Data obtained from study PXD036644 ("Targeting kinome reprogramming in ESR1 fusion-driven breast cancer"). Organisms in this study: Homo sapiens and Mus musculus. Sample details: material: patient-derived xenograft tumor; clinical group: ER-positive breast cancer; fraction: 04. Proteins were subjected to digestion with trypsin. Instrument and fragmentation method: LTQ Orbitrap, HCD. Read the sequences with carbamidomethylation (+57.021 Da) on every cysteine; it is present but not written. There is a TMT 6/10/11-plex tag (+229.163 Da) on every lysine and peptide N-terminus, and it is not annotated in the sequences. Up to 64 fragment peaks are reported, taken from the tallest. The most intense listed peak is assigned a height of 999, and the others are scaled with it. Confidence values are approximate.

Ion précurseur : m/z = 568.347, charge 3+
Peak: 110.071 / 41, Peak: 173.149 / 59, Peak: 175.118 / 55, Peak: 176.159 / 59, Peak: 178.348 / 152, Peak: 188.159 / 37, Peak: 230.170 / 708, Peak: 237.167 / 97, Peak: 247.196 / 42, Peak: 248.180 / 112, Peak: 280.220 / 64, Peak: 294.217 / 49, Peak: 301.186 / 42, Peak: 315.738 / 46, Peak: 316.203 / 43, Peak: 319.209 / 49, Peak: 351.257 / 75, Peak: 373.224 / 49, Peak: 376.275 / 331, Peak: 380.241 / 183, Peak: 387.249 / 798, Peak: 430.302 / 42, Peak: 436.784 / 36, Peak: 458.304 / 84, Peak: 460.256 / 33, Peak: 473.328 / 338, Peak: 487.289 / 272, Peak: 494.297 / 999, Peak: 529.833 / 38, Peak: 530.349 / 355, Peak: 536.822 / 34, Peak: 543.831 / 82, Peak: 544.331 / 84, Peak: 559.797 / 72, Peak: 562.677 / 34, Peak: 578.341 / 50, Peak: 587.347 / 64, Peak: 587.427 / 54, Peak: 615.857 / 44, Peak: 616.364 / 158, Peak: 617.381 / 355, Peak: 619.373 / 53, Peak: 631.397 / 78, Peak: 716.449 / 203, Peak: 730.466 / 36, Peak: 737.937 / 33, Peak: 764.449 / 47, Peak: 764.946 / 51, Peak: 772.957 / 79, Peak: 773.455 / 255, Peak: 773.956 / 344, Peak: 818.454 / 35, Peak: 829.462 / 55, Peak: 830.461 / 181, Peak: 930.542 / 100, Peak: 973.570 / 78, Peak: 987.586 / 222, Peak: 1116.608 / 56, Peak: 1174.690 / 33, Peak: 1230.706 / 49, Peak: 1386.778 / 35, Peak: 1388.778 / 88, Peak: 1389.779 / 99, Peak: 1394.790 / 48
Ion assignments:
y(1)+ 376.275
y(2)+ 473.328
y(2)++ 237.167
y(3)+ 530.349
y(4)+ 617.381
y(5)+ 716.449
y(7)+ 930.542
y(9)+ 1116.608
b(1)+ 587.427
b(1)++ 294.217
b(3)++ 387.249
b(4)++ 436.784
b(5)+ 987.586
b(5)++ 494.297
b(6)++ 543.831
b(7)++ 587.347
b(8)+ 1230.706
b(8)++ 615.857
b(7)-H2O++ 578.341
precursor-NH3+++ 562.677
intact tag 230.170
b(6)++ isotope 544.331
Plausible peptides:
  KADVDVSGPK	99%
PTMs: only the fixed ones | Chemical formula: C67[13C]12H134N15[15N]3O22 | Calculated monoisotopic mass: 1702.0234 Da | Explained intensity: 60% | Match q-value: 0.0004 | Protein: Neuroblast differentiation-associated protein AHNAK (AHNAK, Q09666) | Taxon: Homo sapiens | Termini: one end was not made by the enzyme | Order not shown by the fragments: A2-D3